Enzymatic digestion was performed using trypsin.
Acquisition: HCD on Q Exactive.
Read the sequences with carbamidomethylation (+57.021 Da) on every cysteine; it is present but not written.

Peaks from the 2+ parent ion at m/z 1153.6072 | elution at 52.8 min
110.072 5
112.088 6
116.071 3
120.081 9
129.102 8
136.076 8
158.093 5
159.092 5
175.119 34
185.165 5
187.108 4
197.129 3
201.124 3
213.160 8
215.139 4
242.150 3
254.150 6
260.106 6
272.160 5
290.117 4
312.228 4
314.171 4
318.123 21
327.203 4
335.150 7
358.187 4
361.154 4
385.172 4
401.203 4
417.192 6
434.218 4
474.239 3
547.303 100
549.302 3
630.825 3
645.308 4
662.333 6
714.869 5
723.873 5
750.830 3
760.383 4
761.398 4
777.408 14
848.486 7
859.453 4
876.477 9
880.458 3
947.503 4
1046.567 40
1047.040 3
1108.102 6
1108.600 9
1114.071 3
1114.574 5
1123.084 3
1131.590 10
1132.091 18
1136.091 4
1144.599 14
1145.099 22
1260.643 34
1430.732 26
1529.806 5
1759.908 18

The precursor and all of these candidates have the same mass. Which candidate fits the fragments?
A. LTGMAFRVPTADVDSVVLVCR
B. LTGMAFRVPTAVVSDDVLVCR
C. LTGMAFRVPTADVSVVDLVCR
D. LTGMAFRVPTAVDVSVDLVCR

C, sequence LTGMAFRVPTADVSVVDLVCR. b and y ions matched: 17 for A, 14 for B, 20 for C and 16 for D.

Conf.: 99%
Ions assigned: 547.30 (y4), 1046.57 (y9), 175.12 (y1), 1260.64 (b12), 1430.73 (y13), 1145.10 (prec-NH3++), 318.12 (y2-NH3), 1759.91 (b17), 1144.60 (prec-H2O++), 777.41 (b7), 120.08 (imm F), 876.48 (b8), 213.16 (internal LV), 848.49 (a8), 335.15 (y2), 254.15 (b3-H2O), 112.09 (imm R-NH3), 417.19 (y3-NH3), 662.33 (y5), 260.11 (internal VC), 714.87 (b14-H2O++), 1529.81 (y14), 185.17 (internal LV-CO), 723.87 (b14++), 272.16 (b3), 158.09 (y1-NH3), 761.40 (y6), 947.50 (y8), 314.17 (internal VVD), 434.22 (y3), 859.45 (b8-NH3), 361.15 (internal TGMA), 215.14 (b2), 385.17 (internal PTAD), 645.31 (y5-NH3), 401.20 (internal DVSV), 290.12 (internal TGM), 187.11 (internal VS), 760.38 (b7-NH3), 880.46 (b17++), 197.13 (b2-H2O), 630.83 (b12++), 474.24 (b5)